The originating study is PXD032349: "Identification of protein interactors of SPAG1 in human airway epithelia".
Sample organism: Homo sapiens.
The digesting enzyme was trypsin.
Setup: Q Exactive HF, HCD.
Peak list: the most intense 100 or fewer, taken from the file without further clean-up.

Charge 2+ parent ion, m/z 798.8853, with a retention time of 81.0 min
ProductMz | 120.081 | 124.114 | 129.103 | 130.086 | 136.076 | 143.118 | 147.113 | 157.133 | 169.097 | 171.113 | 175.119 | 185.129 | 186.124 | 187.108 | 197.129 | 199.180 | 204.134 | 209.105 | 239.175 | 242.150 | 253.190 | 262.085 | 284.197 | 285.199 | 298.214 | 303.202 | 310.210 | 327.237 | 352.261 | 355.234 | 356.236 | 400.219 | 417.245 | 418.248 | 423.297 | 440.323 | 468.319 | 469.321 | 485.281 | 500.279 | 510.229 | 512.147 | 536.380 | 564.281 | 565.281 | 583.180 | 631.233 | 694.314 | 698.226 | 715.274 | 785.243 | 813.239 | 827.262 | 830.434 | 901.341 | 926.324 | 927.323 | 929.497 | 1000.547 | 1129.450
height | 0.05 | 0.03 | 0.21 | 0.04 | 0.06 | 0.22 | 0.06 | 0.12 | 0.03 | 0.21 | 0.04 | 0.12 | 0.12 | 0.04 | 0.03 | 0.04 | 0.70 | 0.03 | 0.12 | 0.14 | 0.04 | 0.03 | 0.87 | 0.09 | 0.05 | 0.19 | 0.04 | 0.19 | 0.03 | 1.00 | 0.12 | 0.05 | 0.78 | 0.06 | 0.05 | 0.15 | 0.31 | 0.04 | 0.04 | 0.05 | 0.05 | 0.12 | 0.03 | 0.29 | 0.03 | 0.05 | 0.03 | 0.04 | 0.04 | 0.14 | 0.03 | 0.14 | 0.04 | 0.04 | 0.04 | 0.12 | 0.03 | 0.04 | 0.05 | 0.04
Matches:
- GIIAILDDAC[Trioxidation]M[Oxidation]NVGK	fairly confident, 90%
Chemical formula: C65H113N17O25S2
Precursor error: +1.6 ppm
Matched intensity: 81%
Cleavages seen: 11 of 14
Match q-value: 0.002
Precursor neutral mass: 1595.756 Da
Order not fixed by the main ion series: G1-I2, L6-D7, D8-A9
Peaks accounted for: y1-18 (129.103) | y1-17 (130.086) | a2 (143.118) | y1 (147.113) | int IA-28 (157.133) | b2 (171.113) | int IA (185.129) | y2-18 (186.124) | y2-17 (187.108) | y2 (204.134) | int M[Oxidation]N (262.085) | b3 (284.197) | b3 iso1 (285.199) | int IIA (298.214) | y3 (303.202) | a4 (327.237) | b4 (355.234) | b4 iso1 (356.236) | y4-17 (400.219) | y4 (417.245) | y4 iso1 (418.248) | a5 (440.323) | b5 (468.319) | b5 iso1 (469.321) | y5-64 (500.279) | int C[Trioxidation]M[Oxidation]NV (512.147) | y5 (564.281) | y5 iso1 (565.281) | y6 (715.274) | y8 (901.341) | y10 (1129.450)